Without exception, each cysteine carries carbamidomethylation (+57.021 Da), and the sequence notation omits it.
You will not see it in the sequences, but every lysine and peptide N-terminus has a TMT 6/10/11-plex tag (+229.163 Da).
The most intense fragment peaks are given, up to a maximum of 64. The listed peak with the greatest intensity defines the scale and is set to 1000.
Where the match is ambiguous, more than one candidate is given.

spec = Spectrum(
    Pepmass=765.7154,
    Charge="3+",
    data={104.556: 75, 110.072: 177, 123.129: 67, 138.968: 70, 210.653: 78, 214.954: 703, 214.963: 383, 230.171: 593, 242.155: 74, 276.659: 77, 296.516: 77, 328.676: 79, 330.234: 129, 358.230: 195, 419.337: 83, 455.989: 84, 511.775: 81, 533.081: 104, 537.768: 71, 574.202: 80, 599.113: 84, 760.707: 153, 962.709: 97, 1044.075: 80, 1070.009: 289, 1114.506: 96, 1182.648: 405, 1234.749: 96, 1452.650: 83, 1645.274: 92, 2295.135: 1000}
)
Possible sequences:
  QHGCTANDANTKYNSR [low]
Precursor neutral mass: 2294.124 Da
Ions assigned: {"110.072": "H immonium", "230.171": "tag ion", "276.659": "b3^2", "330.234": "a1", "358.230": "b1", "1182.648": "y8", "2295.135": "precursor"}

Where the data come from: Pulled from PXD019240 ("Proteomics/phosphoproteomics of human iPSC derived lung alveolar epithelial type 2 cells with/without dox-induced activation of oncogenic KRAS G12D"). Sample origin: Homo sapiens. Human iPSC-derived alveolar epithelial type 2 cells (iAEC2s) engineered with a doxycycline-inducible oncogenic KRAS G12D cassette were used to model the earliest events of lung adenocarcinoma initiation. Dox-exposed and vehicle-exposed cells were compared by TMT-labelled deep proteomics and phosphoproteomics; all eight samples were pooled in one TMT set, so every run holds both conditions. Experimental condition: strain: iPSC line with NKX2-1 GFP and SFTPC tdTomato reporters; material: iPSC-derived alveolar epithelial type 2 cells; genotype: doxycycline-inducible KRAS G12D in AAVS1; extract: whole proteome; tmt mix: doxycycline vs vehicle. Protein digestion was performed with trypsin. Mass spectrometer: Q Exactive HF-X. The software merged each recognised isotope cluster into one peak at charge 1.